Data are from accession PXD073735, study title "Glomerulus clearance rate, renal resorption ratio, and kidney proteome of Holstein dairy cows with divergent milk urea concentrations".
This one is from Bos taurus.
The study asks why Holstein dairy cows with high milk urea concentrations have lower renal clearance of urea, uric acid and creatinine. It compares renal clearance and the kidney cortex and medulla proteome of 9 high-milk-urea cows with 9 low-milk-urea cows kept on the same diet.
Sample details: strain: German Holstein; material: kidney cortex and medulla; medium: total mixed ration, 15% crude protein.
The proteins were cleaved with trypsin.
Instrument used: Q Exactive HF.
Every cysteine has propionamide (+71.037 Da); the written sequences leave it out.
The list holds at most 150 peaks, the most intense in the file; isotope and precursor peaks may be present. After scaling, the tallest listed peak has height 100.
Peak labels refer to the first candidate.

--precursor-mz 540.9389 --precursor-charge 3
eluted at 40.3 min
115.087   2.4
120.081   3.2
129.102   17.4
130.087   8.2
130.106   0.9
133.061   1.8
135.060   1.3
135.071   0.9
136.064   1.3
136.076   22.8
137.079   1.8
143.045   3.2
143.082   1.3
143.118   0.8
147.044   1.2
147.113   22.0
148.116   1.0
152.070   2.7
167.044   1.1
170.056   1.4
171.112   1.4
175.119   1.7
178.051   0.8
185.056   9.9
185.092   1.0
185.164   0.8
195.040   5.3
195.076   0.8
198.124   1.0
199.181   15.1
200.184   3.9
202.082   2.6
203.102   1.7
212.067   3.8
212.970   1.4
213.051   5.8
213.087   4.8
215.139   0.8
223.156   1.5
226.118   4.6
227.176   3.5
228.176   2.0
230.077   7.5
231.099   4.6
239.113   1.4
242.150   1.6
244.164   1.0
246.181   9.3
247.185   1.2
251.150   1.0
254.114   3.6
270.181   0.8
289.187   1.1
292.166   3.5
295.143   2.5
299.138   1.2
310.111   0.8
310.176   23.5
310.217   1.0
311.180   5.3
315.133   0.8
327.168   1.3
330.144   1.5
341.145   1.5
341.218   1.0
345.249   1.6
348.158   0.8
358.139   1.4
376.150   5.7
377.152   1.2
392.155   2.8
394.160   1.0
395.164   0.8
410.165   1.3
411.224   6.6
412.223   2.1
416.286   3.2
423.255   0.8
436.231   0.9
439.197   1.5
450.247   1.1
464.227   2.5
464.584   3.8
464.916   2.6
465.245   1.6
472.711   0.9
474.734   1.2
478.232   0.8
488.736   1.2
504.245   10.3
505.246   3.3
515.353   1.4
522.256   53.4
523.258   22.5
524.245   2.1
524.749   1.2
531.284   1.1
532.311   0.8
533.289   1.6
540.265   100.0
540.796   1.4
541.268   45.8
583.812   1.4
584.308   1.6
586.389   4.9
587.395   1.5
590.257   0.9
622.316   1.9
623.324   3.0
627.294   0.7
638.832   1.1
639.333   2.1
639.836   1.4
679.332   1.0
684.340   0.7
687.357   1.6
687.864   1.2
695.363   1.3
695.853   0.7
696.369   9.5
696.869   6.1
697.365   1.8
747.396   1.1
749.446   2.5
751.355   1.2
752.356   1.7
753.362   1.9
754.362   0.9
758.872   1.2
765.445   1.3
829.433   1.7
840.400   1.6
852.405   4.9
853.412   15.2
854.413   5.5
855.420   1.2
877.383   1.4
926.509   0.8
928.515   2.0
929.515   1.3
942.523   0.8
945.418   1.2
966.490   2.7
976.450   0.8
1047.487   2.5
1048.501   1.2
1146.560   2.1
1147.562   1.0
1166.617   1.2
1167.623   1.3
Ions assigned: none made
Likeliest peptide: none found
Observed mass: 1619.795 Da